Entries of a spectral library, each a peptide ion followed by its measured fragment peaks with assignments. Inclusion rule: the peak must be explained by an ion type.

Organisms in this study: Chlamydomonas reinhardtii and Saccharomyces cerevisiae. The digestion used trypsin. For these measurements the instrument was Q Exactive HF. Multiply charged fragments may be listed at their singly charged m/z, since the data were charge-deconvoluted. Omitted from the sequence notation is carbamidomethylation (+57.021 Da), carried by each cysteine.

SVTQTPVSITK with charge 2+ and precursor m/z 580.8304
84.045 [132] <imm. Q-NH3>
84.081 [271] <imm. K-NH3>
86.097 [978] <imm. L/I>
101.072 [259] <imm. Q>
129.103 [418] <y1-H2O>
130.086 [132] <y1-NH3>
147.113 [271] <y1>
159.113 [999] <a2>
187.109 [409] <b2>
248.160 [150] <y2>
448.274 [162] <y4>
644.398 [611] <y6>
745.448 [449] <y7>
974.553 [278] <y9>
Certainty: confident

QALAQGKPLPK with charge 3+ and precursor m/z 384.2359
84.045 [167] <imm. Q-NH3>
84.081 [390] <imm. K-NH3>
86.097 [999] <imm. L/I>
101.071 [150] <a1>
101.107 [43] <imm. K>
129.102 [711] <y1-H2O>
130.087 [156] <y1-NH3>
147.113 [221] <y1>
172.108 [58] <a2>
182.095 [104] <b2-H2O>
183.077 [126] <b2-NH3>
200.103 [128] <b2>
226.156 [146] <y2-H2O>
227.656 [39] <y4²⁺>
244.166 [716] <y2>
295.177 [83] <b3-H2O>
296.158 [171] <b3-NH3>
366.214 [100] <b4-H2O>
388.725 [60] <b8-H2O²⁺>
396.259 [38] <GKPL internal>
454.301 [213] <y4>
494.275 [76] <b5-H2O>
551.291 [64] <b6-H2O>
639.419 [284] <y6>
679.391 [43] <b7-H2O>
750.453 [265] <y7-NH3>
838.517 [275] <y8>
889.526 [53] <b9-H2O>
Certainty: confident

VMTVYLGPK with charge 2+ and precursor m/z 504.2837
70.066 [130] <imm. P>
72.081 [416] <imm. V>
74.061 [43] <imm. T>
84.081 [120] <imm. K-NH3>
86.097 [999] <imm. L/I>
104.053 [83] <imm. M>
129.102 [278] <y1-H2O>
130.086 [132] <y1-NH3>
136.076 [121] <imm. Y>
147.113 [136] <y1>
203.121 [350] <a2>
226.155 [38] <y2-H2O>
231.116 [99] <b2>
244.166 [141] <y2>
301.188 [175] <y3>
414.272 [54] <y4>
577.336 [119] <y5>
676.402 [56] <y6>
777.450 [297] <y7>
908.490 [51] <y8>
Certainty: confident

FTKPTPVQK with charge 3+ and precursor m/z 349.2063
74.061 [40] <y1²⁺>
84.045 [59] <imm. Q-NH3>
84.081 [164] <imm. K-NH3>
101.071 [30] <imm. Q>
101.108 [14] <imm. K>
120.081 [999] <imm. F>
129.102 [636] <y1-H2O>
130.087 [59] <y1-NH3>
147.113 [83] <y1>
221.129 [49] <a2>
236.150 [47] <y4²⁺>
249.124 [21] <b2>
257.162 [70] <y2-H2O>
258.145 [114] <y2-NH3>
275.172 [86] <y2>
325.188 [66] <PVQ internal>
327.205 [13] <TKP internal>
335.202 [24] <y6²⁺>
343.201 [16] <parent-H2O³⁺>
374.239 [62] <y3>
399.248 [14] <y7²⁺>
453.283 [14] <y4-H2O>
471.293 [218] <y4>
572.343 [20] <y5>
651.383 [59] <y6-H2O>
669.393 [159] <y6>
Certainty: confident